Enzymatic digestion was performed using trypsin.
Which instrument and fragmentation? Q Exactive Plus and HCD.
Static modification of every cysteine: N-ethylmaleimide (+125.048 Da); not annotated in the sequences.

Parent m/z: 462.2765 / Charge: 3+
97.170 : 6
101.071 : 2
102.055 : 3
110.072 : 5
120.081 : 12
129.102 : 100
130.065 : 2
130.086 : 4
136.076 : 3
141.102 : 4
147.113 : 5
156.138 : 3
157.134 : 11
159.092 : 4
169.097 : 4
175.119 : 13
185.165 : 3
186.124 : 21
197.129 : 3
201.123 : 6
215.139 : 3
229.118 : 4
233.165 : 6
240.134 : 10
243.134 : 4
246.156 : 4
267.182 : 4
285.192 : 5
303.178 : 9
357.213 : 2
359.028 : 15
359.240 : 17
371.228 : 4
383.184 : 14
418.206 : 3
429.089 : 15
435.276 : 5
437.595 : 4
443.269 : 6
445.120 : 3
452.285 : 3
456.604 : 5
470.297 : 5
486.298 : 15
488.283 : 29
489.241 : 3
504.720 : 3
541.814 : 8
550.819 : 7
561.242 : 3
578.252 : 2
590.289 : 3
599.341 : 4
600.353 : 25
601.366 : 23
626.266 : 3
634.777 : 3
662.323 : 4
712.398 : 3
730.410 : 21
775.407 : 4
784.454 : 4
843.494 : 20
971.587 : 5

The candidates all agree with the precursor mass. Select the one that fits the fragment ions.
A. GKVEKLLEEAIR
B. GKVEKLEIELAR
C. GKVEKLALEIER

Best fit: B
Matches (b and y ions) = 11 for A, 14 for B and 9 for C.

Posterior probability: 0.99
Annotation:
mz,ion
102.055,E immonium
169.097,b2-NH3
175.119,y1
186.124,b2
201.123,VE-CO internal
215.139,LE-CO internal
229.118,VE internal
243.134,LE internal
246.156,y2
267.182,b3-H2O
285.192,b3
357.213,KVE internal
359.240,y3
371.228,EKL internal
443.269,y11+++
456.604,prec-NH3+++
470.297,VEKL internal
486.298,y8++
488.283,y4
541.814,y9-H2O++
550.819,y9++
600.353,y10++
601.366,y5
712.398,y6-H2O
730.410,y6
784.454,b7
843.494,y7
971.587,y8